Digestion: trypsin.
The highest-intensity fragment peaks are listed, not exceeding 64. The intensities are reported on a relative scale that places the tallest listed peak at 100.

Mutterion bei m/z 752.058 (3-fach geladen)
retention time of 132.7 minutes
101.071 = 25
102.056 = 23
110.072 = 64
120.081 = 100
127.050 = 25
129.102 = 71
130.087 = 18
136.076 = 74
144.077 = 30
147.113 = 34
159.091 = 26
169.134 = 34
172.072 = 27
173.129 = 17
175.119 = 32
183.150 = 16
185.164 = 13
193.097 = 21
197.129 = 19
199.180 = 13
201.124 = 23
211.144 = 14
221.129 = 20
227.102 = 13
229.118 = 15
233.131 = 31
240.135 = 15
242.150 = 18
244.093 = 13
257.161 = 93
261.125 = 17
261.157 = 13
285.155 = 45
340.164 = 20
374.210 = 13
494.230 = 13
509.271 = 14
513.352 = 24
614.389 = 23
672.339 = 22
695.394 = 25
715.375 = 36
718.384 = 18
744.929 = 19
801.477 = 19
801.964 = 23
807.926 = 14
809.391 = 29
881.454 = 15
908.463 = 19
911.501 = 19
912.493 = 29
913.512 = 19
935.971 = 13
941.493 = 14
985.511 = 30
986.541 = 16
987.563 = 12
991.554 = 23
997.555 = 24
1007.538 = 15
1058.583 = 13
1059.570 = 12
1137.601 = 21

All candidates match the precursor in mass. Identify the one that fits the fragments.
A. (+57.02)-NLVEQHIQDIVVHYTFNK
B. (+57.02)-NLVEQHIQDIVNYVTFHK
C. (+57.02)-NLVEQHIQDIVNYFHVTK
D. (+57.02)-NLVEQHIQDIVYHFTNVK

The answer is (+57.02)-NLVEQHIQDIVVHYTFNK, option A.

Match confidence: probable, 85%
Ions assigned: 120.081 imm F, 257.161 a2+, 136.076 imm Y, 129.102 y1-H2O+, 110.072 imm H, 285.155 b2+, 147.113 y1+, 144.077 a1+, 985.511 y16++, 809.391 y6+, 172.072 b1+, 101.071 imm Q, 102.056 imm E, 672.339 y5+, 908.463 y7+, 130.087 y1-NH3+, 1007.538 y8+, 509.271 y4+, 261.157 y2+, 935.971 y15++